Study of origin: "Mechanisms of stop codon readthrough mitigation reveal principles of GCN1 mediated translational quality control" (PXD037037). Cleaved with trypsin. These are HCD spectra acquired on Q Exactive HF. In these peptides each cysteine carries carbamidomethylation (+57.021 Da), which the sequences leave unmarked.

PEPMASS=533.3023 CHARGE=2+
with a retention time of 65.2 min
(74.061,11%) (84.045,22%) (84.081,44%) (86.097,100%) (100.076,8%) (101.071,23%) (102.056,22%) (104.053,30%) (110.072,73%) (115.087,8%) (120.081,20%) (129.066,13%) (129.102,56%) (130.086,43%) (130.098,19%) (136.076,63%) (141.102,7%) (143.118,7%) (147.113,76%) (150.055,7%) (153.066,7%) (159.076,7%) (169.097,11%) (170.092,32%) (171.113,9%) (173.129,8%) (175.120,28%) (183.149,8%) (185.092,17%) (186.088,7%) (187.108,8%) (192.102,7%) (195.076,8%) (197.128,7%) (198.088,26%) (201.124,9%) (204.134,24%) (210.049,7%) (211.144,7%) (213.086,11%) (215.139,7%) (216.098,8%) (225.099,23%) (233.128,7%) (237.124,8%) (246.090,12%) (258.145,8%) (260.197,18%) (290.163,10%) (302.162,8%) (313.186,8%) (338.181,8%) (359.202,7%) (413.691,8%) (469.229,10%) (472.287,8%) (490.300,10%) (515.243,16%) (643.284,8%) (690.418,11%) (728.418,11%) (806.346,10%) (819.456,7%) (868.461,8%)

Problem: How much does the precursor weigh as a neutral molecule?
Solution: The calculation (m/z − 1.00728) × 2 returns 1064.590 Da.

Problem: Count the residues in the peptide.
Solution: Length: 9 residues.

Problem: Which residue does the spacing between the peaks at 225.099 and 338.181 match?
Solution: A residue mass of 113.084, that of leucine or isoleucine (L/I), matches the observed gap of 113.082.

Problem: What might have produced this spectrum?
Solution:
#1 HSIPIEELK - 0.95

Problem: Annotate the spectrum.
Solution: 147.113 y1; 260.197 y2; 728.418 y6; 225.099 b2; 338.181 b3; 129.102 y1-H2O; 130.086 y1-NH3; 469.229 internal PIEE; 84.045 imm(E-H2O); 84.081 imm(K-NH3); 86.097 imm(L/I); 102.056 imm(E); 110.072 imm(H)